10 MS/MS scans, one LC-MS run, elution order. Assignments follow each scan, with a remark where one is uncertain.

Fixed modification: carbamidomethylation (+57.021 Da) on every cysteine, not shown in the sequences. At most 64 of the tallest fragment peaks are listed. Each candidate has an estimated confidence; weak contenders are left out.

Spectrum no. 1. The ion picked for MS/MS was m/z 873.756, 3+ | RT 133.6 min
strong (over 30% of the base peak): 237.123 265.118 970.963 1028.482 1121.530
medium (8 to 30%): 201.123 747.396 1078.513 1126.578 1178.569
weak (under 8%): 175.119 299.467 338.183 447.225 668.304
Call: TYISVDGGMSDNPRPITYQSVYR
Match probability: 90%
Formula: C114H175N31O38S
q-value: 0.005
Labelled peaks: 175.119 -> y(1), 338.183 -> y(2), 1126.578 -> y(9), 747.396 -> y(12) 2+, 970.963 -> y(17) 2+, 1028.482 -> y(18) 2+, 1121.530 -> y(20) 2+, 265.118 -> b(2), 447.225 -> b(4)-H2O, 237.123 -> a(2), 201.123 -> IS internal

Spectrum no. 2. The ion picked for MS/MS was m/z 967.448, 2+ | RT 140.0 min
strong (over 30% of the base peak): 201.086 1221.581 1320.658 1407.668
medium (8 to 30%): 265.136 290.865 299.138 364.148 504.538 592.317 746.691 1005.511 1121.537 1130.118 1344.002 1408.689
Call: AEYYSVTDNEAVAAFQR
Match probability: 90%
Formula: C85H124N22O30
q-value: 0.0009
Labelled peaks: 592.317 -> y(5), 1005.511 -> y(9), 1221.581 -> y(11), 1320.658 -> y(12), 1407.668 -> y(13), 201.086 -> b(2), 364.148 -> b(3)

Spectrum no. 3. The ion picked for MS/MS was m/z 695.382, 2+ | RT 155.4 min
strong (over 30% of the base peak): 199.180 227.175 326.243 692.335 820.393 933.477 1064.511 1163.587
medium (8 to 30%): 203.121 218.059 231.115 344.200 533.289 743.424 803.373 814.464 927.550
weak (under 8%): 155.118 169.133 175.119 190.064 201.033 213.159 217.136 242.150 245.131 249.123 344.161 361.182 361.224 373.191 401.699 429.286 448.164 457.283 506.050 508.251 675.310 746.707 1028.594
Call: LIVMIQPSFGER
Match probability: 99%
Formula: C63H104N16O17S
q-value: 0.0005
Labelled peaks: 175.119 -> y(1), 361.182 -> y(3), 508.251 -> y(4), 692.335 -> y(6), 820.393 -> y(7), 933.477 -> y(8), 1064.511 -> y(9), 1163.587 -> y(10), 227.175 -> b(2), 326.243 -> b(3), 457.283 -> b(4), 675.310 -> y(6)-NH3, 803.373 -> y(7)-NH3, 401.699 -> y(7)-H2O 2+, 199.180 -> a(2), 429.286 -> a(4), 203.121 -> VM-CO internal, 213.159 -> IV internal, 217.136 -> MI-CO internal, 231.115 -> VM internal, 242.150 -> IQ internal, 245.131 -> MI internal, 344.200 -> IVM internal, 373.191 -> MIQ internal

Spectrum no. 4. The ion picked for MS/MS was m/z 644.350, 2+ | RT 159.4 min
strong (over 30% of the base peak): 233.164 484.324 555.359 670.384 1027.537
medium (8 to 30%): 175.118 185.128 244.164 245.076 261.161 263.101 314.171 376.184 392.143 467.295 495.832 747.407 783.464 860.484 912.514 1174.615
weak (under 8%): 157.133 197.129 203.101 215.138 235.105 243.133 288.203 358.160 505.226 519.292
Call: LFDELDAPVLR
Match probability: 99%
Formula: C59H94N14O18
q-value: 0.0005
Labelled peaks: 175.118 -> y(1), 288.203 -> y(2), 484.324 -> y(4), 555.359 -> y(5), 670.384 -> y(6), 783.464 -> y(7), 912.514 -> y(8), 1027.537 -> y(9), 1174.615 -> y(10), 261.161 -> b(2), 376.184 -> b(3), 505.226 -> b(4), 467.295 -> y(4)-NH3, 233.164 -> a(2), 197.129 -> PV internal, 215.138 -> EL-CO internal, 235.105 -> FD-CO internal, 243.133 -> EL internal, 245.076 -> DE internal, 263.101 -> FD internal, 358.160 -> DEL internal, 392.143 -> FDE internal

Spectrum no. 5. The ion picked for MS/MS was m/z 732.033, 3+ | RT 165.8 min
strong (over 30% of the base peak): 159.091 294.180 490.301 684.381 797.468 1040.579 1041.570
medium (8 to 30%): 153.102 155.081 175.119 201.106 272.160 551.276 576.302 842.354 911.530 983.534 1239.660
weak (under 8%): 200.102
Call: VGPMNNGDGLAQGWLGHPVFK
Match probability: 90%
Formula: C99H148N28O27S
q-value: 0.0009
Labelled peaks: 294.180 -> y(2), 490.301 -> y(4), 684.381 -> y(6), 797.468 -> y(7), 983.534 -> y(8), 1040.579 -> y(9), 1239.660 -> y(11), 842.354 -> b(9), 576.302 -> y(10)-NH3 2+, 155.081 -> GP internal, 200.102 -> AQ internal, 159.091 -> immonium W

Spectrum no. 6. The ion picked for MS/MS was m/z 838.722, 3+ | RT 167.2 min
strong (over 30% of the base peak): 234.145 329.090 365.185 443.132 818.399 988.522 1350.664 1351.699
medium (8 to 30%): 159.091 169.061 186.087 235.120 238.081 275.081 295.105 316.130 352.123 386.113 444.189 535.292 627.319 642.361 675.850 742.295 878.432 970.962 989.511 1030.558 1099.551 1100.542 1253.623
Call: EGCGGLWEQFPHQGIGPEGIMSK
Match probability: 90%
Formula: C110H164N30O34S2
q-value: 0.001
Labelled peaks: 234.145 -> y(2), 365.185 -> y(3), 535.292 -> y(5), 818.399 -> y(8), 988.522 -> y(10), 1253.623 -> y(12), 627.319 -> y(12) 2+, 1350.664 -> y(13), 675.850 -> y(13) 2+, 970.962 -> y(17) 2+, 1099.551 -> y(11)-NH3, 169.061 -> b(2)-H2O, 329.090 -> b(3)-H2O, 386.113 -> b(4)-H2O, 443.132 -> b(5)-H2O, 742.295 -> b(7)-H2O, 186.087 -> QG internal, 235.120 -> PH internal, 275.081 -> GCG internal, 316.130 -> WE internal, 444.189 -> WEQ internal, 159.091 -> immonium W

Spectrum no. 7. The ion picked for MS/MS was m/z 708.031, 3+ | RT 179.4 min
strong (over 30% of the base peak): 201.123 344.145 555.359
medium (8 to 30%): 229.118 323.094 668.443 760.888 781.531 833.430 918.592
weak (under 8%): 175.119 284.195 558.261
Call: DIDLFSSCEHHILPIIGR
Match probability: 40%
Runners-up: DIDLFSSCEHHILPILGR (confidence 40%); DIDIFSSCEHHILPIIGR (confidence 10%)
Leucine and isoleucine cannot be told apart here.
Labelled peaks, assuming the first: 175.119 -> y(1), 555.359 -> y(5), 668.443 -> y(6), 781.531 -> y(7), 918.592 -> y(8), 833.430 -> y(14) 2+, 229.118 -> b(2), 344.145 -> b(3), 201.123 -> a(2), 284.195 -> IIG internal

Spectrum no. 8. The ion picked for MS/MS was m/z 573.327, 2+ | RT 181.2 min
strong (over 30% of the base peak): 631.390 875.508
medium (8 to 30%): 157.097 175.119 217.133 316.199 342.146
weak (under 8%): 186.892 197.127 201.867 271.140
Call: GVNPFPVLFR
Match probability: 90%
Formula: C56H84N14O12
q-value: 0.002
Labelled peaks: 175.119 -> y(1), 631.390 -> y(5), 316.199 -> y(5) 2+, 875.508 -> y(7), 157.097 -> b(2), 271.140 -> b(3), 197.127 -> PV internal

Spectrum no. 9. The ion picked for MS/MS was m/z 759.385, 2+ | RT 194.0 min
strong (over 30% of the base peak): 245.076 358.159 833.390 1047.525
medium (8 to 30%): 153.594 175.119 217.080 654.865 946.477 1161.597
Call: EDLLTIYNAFYR
Match probability: 99%
Formula: C71H104N16O21
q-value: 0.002
Labelled peaks: 175.119 -> y(1), 833.390 -> y(6), 946.477 -> y(7), 1047.525 -> y(8), 245.076 -> b(2), 358.159 -> b(3), 217.080 -> a(2)

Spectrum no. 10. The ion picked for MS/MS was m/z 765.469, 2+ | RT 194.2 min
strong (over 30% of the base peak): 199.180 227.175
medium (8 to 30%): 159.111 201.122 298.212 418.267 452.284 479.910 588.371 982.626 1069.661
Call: LIAYSPLALGILTGK
Match probability: 90%
Formula: C73H124N16O19
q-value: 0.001
Labelled peaks: 418.267 -> y(4), 588.371 -> y(6), 982.626 -> y(10), 1069.661 -> y(11), 227.175 -> b(2), 298.212 -> b(3), 199.180 -> a(2), 452.284 -> PLALG internal

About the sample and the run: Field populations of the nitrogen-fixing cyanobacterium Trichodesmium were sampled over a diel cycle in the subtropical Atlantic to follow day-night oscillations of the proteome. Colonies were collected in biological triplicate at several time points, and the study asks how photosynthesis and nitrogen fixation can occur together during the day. Hand-picked colonies rinsed in filtered seawater, collected on 0.2 µm filters and flash frozen; SDS protein extraction, tube-gel trypsin digestion; 4 h C18 nanoLC gradient on a Q Exactive HF, MS1 m/z 380-1280, data-dependent acquisition. Sample details: organism: Trichodesmium; material: colonies of mixed morphology; setting: open ocean surface, subtropical Atlantic; extract: SDS protein extract, tryptic digest. Digestion of the proteins employed trypsin. Instrument of acquisition: Q Exactive HF.